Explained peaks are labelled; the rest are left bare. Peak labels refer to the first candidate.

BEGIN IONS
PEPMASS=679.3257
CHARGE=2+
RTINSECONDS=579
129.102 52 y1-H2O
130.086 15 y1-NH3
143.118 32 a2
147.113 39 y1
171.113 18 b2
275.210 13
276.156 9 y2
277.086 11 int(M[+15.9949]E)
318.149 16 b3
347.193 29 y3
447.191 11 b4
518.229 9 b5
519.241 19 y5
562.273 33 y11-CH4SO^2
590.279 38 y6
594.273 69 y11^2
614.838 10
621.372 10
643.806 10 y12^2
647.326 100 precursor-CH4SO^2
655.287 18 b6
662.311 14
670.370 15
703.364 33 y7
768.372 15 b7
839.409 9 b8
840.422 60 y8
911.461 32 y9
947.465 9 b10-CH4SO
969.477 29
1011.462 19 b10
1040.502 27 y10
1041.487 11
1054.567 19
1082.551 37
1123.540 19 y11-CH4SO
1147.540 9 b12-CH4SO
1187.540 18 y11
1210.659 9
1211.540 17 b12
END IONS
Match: AVM[+15.9949]EAHLAGDAEK 99%
Modifications: oxidation on M3
Theoretical neutral mass: 1356.6344 Da
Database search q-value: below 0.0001
Source protein: 5,10-methenyltetrahydromethanopterin hydrogenase (hmd, Q6M0Z1)
Position in protein: 83-95
Observed mass: 1356.637 Da
Order not shown by the fragments: G9-D10

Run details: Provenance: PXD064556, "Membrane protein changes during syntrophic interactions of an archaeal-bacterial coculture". The study's record names Nitratidesulfovibrio vulgaris str. Hildenborough and Methanococcus maripaludis S2. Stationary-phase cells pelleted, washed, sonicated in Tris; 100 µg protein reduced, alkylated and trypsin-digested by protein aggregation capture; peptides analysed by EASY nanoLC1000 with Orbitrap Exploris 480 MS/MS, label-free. Experimental condition: treatment: monoculture; material: whole cells; medium: CCMA medium, anaerobic, 37 °C; time: stationary phase. The digest was prepared with trypsin. Mass spectrometer Orbitrap Exploris 480, fragmentation HCD.